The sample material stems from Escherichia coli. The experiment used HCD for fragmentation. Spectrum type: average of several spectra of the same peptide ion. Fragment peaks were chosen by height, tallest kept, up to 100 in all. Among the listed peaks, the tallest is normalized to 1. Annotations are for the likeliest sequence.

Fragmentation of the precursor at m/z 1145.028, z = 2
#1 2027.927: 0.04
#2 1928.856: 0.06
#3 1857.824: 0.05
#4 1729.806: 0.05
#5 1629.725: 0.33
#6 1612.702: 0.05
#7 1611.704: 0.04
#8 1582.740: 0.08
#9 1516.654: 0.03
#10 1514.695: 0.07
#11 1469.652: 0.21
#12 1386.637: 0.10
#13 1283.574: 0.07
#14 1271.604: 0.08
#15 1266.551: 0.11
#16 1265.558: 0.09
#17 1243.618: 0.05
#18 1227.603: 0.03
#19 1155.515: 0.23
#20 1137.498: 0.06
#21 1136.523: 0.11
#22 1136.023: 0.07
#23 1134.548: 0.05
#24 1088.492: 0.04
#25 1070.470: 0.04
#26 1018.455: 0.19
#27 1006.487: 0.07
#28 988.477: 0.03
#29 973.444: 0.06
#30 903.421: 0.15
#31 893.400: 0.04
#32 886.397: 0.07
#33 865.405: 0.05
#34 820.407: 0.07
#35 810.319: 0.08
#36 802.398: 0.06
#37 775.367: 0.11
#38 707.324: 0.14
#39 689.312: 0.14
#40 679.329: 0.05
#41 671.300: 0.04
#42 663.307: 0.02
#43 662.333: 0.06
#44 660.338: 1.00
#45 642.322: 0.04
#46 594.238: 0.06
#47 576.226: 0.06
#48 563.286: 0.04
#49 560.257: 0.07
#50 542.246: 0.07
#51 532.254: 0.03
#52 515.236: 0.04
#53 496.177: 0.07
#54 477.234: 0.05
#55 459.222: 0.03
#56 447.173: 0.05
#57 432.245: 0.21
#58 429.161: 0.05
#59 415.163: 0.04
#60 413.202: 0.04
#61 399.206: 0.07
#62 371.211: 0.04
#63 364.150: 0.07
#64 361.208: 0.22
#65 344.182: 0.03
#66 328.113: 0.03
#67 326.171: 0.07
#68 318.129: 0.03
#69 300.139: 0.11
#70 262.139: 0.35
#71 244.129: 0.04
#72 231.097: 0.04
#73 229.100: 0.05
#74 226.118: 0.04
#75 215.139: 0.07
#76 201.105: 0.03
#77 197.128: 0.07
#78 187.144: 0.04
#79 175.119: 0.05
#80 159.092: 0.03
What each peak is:
- y(2) +DK, 262.139
- y(3) +V, 361.208
- y(4) +A, 432.245
- y(5) +M, 563.286
- y(6) +P, 660.338
- y(7) +D, 775.367
- y(8) +Q, 903.421
- y(9) +N(+0.98), 1018.455
- y(10) +H, 1155.515
- y(11) +Q, 1283.574
- y(12) +W, 1469.652
- y(13) +L, 1582.740
- y(14) +F, 1729.806
- y(14)(2+), 865.405
- y(16)(2+) +SE, 973.444
- y(18)(2+) +TE, 1088.492
- b(2) +IT, 215.139
- b(3) +E, 344.182
- b(5) +SE, 560.257
- b(6) +F, 707.324
- b(7) +L, 820.407
- b(8) +W, 1006.487
- b(9) +Q, 1134.548
- b(10) +H, 1271.604
- b(11) +N(+0.98), 1386.637
- b(12) +Q, 1514.695
- b(13) +D, 1629.725
- b(15) +PM, 1857.824
- b(16) +A, 1928.856
- b(17) +V, 2027.927
- y(2)-H2O, 244.129
- y(6)-H2O, 642.322
- y(8)-NH3, 886.397
- y(10)-H2O, 1137.498
- y(11)-H2O, 1265.558
- y(11)-NH3, 1266.551
- b(2)-H2O, 197.128
- b(3)-H2O, 326.171
- b(4)-H2O, 413.202
- b(5)-H2O, 542.246
- b(6)-H2O, 689.312
- b(7)-H2O, 802.398
- b(8)-H2O, 988.477
- b(13)-H2O, 1611.704
- b(13)-NH3, 1612.702
- a(2), 187.144
- a(5), 532.254
- a(6), 679.329
- a(10), 1243.618
- prec-H2O(2+), 1136.023
- prec-NH3(2+), 1136.523
- internal-PM-CO, 201.105
- internal-PM, 229.100
- internal-TE, 231.097
- internal-PMA, 300.139
- internal-TES, 318.129
- internal-SEF, 364.150
- internal-PMAV, 399.206
- internal-DPMA, 415.163
- internal-TESE, 447.173
- internal-SEFL, 477.234
- internal-HN(+0.98)QD, 496.177
- Imm-W, 159.092
First choice: ITESEFLWQHN(+0.98)QDPMAVDK (0.99)
PTMs: deamidation on N11
Formula: C101H149N25O34S
Explained intensity: 90%
Cleavages seen: 16 of 18
Source protein: Transaldolase B (talB, P0A870)
Taxon: Escherichia coli
Order not fixed by the main ion series: S4-E5, D18-K19